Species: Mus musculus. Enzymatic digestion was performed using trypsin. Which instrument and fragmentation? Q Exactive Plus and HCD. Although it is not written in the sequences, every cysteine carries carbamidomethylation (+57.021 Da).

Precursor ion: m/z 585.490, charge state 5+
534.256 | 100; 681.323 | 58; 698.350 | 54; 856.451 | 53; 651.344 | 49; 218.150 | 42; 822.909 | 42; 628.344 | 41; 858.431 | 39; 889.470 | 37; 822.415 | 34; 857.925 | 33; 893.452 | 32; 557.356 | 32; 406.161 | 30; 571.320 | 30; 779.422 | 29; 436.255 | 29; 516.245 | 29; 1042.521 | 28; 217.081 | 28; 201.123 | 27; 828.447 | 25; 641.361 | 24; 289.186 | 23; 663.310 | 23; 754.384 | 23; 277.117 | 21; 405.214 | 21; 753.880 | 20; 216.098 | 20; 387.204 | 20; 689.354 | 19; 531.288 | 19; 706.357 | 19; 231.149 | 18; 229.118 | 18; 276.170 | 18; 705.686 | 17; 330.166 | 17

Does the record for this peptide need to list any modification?
No.

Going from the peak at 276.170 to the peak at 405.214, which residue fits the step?
A gap of 129.044 fits glutamate (E), residue mass 129.043.

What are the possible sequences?
KFEEFQTDLAAHEERVNEVSQFAAK (0.99)

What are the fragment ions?
m/z 201.123: y2-NH3
m/z 216.098: int. SQ
m/z 217.081: int. TD
m/z 218.150: y2
m/z 229.118: int. DL
m/z 276.170: b2
m/z 277.117: int. FE
m/z 289.186: y3
m/z 330.166: int. TDL
m/z 387.204: b3-H2O
m/z 405.214: b3
m/z 406.161: int. FEE
m/z 436.255: y4
m/z 516.245: b13+++
m/z 534.256: b4
m/z 651.344: y6
m/z 663.310: b5-H2O
m/z 681.323: b5
m/z 689.354: y12++
m/z 705.686: y19+++
m/z 753.880: y13++
m/z 754.384: y13++ isotope
m/z 822.415: y14++
m/z 822.909: y14++ isotope
m/z 857.925: y15++
m/z 858.431: y15++ isotope
m/z 893.452: y16++

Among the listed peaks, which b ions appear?
b2, b3, b4, b5 and b13.